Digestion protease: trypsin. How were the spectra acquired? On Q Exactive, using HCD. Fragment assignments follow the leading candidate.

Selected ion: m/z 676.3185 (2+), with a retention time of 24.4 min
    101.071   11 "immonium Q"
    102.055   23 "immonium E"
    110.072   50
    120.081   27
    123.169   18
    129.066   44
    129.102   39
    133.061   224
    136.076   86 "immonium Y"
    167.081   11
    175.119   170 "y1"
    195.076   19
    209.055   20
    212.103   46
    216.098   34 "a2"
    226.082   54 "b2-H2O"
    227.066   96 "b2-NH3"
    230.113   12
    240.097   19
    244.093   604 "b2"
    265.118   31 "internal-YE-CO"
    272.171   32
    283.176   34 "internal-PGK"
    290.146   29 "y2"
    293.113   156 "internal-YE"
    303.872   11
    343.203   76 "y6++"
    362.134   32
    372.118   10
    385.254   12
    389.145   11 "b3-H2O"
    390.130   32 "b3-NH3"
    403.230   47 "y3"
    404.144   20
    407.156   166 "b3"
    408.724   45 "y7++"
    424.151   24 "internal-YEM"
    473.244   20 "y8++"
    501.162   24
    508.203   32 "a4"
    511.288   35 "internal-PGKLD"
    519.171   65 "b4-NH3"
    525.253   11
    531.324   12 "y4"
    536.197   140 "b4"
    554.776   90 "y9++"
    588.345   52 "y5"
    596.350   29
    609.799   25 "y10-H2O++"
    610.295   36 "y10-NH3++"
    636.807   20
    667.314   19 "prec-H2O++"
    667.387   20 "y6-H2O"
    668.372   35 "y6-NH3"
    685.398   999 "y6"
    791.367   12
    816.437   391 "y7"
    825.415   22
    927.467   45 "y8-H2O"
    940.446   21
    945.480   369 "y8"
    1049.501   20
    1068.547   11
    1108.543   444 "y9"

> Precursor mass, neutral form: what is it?
1350.622 Da. Working: subtract the proton mass 1.00728 from the m/z, then multiply by 2.

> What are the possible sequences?
DQYEMPGKLDR 99%

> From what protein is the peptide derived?
Titin (TTN, Q8WZ42), residues 32935 to 32945.

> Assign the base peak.
The ion y6 gives the peak at m/z 685.398; it corresponds to the last 6 residues (PGKLDR), charge 1+.

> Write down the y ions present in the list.
y1, y2, y3, y4, y5, y6, y7, y8 and y9.